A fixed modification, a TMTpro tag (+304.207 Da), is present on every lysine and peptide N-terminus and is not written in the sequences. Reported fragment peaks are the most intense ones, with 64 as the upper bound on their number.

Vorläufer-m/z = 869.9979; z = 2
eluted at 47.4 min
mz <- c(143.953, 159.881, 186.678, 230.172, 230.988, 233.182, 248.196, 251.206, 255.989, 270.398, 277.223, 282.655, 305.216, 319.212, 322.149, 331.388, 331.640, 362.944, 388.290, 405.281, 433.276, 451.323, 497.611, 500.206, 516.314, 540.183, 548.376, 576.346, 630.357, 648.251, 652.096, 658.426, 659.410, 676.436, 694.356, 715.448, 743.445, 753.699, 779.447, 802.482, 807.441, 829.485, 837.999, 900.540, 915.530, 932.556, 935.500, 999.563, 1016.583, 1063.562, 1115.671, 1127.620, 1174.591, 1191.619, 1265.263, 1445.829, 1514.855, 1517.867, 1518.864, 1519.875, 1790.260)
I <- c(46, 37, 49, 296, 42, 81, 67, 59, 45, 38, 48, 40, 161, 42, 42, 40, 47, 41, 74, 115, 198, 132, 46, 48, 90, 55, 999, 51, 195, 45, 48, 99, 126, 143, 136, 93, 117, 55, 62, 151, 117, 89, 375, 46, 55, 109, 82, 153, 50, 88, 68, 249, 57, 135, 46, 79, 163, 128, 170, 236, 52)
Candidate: QM[Oxidation]NLQQQPK
Probability: 0.99
PTMs: oxidation on M2 | Error: +6.9 ppm | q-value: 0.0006 | Precursor neutral mass: 1737.981 Da | Order not shown by the fragments: M2-N3
Peak assignments: 305.216 is intact tag | 405.281 is a1 | 433.276 is b1 | 451.323 is y1 | 516.314 is b2-CH4SO | 548.376 is y2 | 630.357 is b3-CH4SO | 658.426 is y3-H2O | 659.410 is y3-NH3 | 676.436 is y3 | 694.356 is b3 | 743.445 is b4-CH4SO | 779.447 is a4 | 807.441 is b4 | 837.999 is p-CH4SO²⁺ | 915.530 is y5-NH3 | 932.556 is y5 | 935.500 is b5 | 999.563 is b6-CH4SO | 1063.562 is b6 | 1127.620 is b7-CH4SO | 1174.591 is b7-NH3 | 1191.619 is b7

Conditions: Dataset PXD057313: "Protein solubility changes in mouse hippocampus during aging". organism=Mus musculus. Experimental condition: run type: fraction series; material: hippocampus; fraction: 1. Proteins were subjected to digestion with trypsin. MS/MS on Orbitrap Exploris 480, fragmentation by HCD.